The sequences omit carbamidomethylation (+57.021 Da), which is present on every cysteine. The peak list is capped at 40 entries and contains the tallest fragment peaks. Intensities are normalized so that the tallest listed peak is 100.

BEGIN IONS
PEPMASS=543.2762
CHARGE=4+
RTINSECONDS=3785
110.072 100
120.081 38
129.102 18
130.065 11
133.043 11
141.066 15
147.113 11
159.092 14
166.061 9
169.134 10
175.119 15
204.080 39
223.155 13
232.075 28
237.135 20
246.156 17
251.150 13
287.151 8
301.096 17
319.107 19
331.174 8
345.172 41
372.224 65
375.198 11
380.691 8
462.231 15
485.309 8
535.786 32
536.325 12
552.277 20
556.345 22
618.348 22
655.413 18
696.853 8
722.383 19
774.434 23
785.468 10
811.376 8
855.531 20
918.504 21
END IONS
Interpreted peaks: {"imm. H": 110.072, "imm. F": 120.081, "y1": 175.119, "a2": 223.155, "b2": 251.150, "b6++": 345.172, "b7++": 380.691, "b5": 552.277, "y14-H2O++": 696.853, "y6": 722.383, "y8": 918.504}
What it could be:
1. HLATEHAPGGGHSPVADLTFR (confidence 90%)
Molecular formula: C95H144N30O29
Bonds covered: 7 of 20
Measured neutral mass: 2169.076 Da

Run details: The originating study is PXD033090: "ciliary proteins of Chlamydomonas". The sample analysed here came from Chlamydomonas reinhardtii. Recorded for this sample: strain: 21gr (CC-1690, mt+); genotype: wild type; material: cilia. The proteins had been digested by trypsin. Mass spectrometer: Q Exactive HF. Fragmentation method: HCD.